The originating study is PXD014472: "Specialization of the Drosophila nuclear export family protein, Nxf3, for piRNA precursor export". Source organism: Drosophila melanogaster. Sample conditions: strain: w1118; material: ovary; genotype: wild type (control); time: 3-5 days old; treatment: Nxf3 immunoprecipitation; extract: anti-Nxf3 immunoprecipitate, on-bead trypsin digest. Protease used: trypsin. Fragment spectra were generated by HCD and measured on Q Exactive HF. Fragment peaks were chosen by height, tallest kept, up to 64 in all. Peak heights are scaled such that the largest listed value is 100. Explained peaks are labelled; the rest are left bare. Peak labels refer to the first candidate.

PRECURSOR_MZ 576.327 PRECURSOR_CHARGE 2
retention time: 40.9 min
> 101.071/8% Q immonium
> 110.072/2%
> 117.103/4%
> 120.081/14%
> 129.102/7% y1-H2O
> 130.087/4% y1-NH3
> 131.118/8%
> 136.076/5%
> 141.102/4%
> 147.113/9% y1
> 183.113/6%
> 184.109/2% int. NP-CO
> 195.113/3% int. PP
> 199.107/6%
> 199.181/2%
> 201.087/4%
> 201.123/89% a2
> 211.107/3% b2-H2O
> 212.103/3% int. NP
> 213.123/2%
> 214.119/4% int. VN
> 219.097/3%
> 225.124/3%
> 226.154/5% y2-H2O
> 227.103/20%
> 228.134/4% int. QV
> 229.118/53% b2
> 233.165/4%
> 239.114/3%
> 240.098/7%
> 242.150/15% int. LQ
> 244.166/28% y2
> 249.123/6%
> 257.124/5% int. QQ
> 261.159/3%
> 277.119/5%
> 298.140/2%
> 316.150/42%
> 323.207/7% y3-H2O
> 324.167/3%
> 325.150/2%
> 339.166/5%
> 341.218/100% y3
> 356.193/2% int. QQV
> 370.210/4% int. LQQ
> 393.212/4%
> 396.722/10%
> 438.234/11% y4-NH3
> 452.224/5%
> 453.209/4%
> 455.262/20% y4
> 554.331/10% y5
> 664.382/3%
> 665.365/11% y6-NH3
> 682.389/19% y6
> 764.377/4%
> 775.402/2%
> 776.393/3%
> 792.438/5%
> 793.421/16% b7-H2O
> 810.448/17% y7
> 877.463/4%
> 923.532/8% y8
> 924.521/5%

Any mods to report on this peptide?
No, nothing to report.

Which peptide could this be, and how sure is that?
{"DLLQQVNPPK": "99%"}

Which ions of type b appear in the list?
b2.

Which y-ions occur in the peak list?
y1, y2, y3, y4, y5, y6, y7 and y8.

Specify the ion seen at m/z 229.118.
Peak m/z 229.118 -> b2: the first 2 residues (DL), charge 1+.

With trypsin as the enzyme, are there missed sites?
The peptide contains none.